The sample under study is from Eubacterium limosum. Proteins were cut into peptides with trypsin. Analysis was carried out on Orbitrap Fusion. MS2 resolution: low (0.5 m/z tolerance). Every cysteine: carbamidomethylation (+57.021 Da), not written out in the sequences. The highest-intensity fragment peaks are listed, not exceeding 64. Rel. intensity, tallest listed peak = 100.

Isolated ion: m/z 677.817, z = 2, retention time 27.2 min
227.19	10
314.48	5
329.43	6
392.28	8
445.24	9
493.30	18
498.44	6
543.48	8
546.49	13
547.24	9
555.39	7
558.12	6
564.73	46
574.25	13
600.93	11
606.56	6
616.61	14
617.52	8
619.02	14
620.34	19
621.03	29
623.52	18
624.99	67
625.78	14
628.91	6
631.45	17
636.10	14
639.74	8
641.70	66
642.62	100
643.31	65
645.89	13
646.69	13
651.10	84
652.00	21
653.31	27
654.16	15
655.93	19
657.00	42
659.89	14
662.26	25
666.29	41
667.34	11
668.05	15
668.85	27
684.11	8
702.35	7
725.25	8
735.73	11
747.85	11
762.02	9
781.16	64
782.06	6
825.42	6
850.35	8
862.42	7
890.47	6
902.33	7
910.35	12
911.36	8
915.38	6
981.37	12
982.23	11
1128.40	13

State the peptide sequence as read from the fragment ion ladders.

The neutral mass is 1353.619 Da for the 2+ precursor at m/z 677.817.

The y series goes from the C-terminus, and its starting value is water plus a proton (19.018):
y 392.28: +373.26 = unidentified residues
y 493.30: +101.02 = T
y 653.31: +160.01 = C(+57.02)
y 781.16: +127.85 = maybe K/Q, or A + G; order not shown
y 910.35: +129.19 = E
y 981.37: +71.02 = A
y 1128.40: +147.03 = F
Last y ion to MH+: 226.23 = maybe E + P, or L/I + L/I; order not shown

For the b series, read from the N-terminus and start from a proton (1.007):
b2 227.19: +226.18 = maybe E + P, or L/I + L/I; order not shown
b4 445.24: +218.05 = maybe A + F, or A + M(+15.99), or M + S; order not shown
b5 574.25: +129.01 = E
b6 631.45: +57.20 = G
b7 702.35: +70.90 = A
b8 862.42: +160.07 = C(+57.02)

Putting the steps together: [226.18 Da]FAEGACT[373.26 Da]. This is not a full sequence.

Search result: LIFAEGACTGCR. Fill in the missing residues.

The gap of 226.18 is LI, calculated 226.168.
The gap of 373.26 is GC[Carbamidomethyl]R, calculated 373.153.
Calculated mass 1353.617 Da; observed 1353.619 Da.

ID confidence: near certain, 99%
Interpreted peaks:
y7+: 781.16
y10++: 564.73
y5+: 653.31
precursor-H2O++: 668.85
y4+: 493.30
b6+: 631.45
y5+ 13C: 654.16
a5+: 546.49
y10+: 1128.40
b5+: 574.25
y8+: 910.35
y9+: 981.37
b2+: 227.19
b4+: 445.24
y3+: 392.28
y8+ 13C: 911.36
b7+: 702.35
b8+: 862.42
y7+ 13C: 782.06